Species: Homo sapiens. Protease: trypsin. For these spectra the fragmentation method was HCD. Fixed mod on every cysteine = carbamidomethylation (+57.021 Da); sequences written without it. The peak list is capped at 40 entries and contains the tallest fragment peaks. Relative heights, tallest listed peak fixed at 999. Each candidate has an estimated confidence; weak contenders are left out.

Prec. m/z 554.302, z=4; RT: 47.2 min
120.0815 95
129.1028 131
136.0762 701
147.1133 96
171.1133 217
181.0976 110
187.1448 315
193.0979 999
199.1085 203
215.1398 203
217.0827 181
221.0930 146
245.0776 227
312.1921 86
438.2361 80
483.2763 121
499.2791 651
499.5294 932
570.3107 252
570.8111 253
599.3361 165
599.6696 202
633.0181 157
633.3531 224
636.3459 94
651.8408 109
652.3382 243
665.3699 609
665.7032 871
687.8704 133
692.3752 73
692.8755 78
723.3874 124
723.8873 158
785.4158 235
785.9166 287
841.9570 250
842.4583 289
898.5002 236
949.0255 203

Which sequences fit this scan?
GYPTLLWFRDGKKVDQYK, 99%

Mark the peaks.
| m/z | ion |
|---|---|
| 147.1133 | y1 |
| 438.2361 | y3 |
| 652.3382 | y5 |
| 483.2763 | y8²⁺ |
| 692.3752 | y11²⁺ |
| 785.4158 | y12²⁺ |
| 841.9570 | y13²⁺ |
| 898.5002 | y14²⁺ |
| 599.3361 | y14³⁺ |
| 949.0255 | y15²⁺ |
| 633.0181 | y15³⁺ |
| 665.3699 | y16³⁺ |
| 499.2791 | y16⁴⁺ |
| 221.0930 | b2 |
| 129.1028 | y1-H2O |
| 193.0979 | a2 |
| 171.1133 | int(PT-CO) |
| 181.0976 | int(PT-H2O) |
| 187.1448 | int(TL-CO) |
| 199.1085 | int(PT) |
| 215.1398 | int(TL) |
| 312.1921 | int(PTL) |
| 120.0815 | immonium F |
| 136.0762 | immonium Y |
| 499.5294 | y16⁴⁺ iso1 |
| 599.6696 | y14³⁺ iso1 |
| 633.3531 | y15³⁺ iso1 |
| 665.7032 | y16³⁺ iso1 |
| 692.8755 | y11²⁺ iso1 |
| 785.9166 | y12²⁺ iso1 |
| 842.4583 | y13²⁺ iso1 |